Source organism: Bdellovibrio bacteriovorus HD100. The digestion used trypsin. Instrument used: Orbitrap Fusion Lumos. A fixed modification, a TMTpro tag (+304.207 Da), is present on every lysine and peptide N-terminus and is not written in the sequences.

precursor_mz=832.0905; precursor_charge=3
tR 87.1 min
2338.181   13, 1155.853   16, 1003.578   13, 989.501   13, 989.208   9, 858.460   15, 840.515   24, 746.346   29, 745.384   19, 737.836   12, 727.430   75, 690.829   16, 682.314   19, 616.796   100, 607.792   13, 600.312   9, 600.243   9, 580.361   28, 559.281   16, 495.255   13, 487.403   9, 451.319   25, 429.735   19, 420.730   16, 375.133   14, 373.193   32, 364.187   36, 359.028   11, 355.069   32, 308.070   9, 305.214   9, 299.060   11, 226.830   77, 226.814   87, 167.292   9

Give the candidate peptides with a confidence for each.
{"TDHSIMQDMQYIFEK": "99%"}

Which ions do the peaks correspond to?
tag ion 305.214, b4-H2O^2 364.187, b4^2 373.193, int MQD 375.133, b5-H2O^2 420.730, b5^2 429.735, y1 451.319, b6^2 495.255, b7^2 559.281, y2 580.361, b8-H2O^2 607.792, b8^2 616.796, b9^2 682.314, y3 727.430, b10-NH3^2 737.836, b4 745.384, b10^2 746.346, y4 840.515, b5 858.460, b6 989.501, y5 1003.578

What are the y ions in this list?
y1, y2, y3, y4 and y5.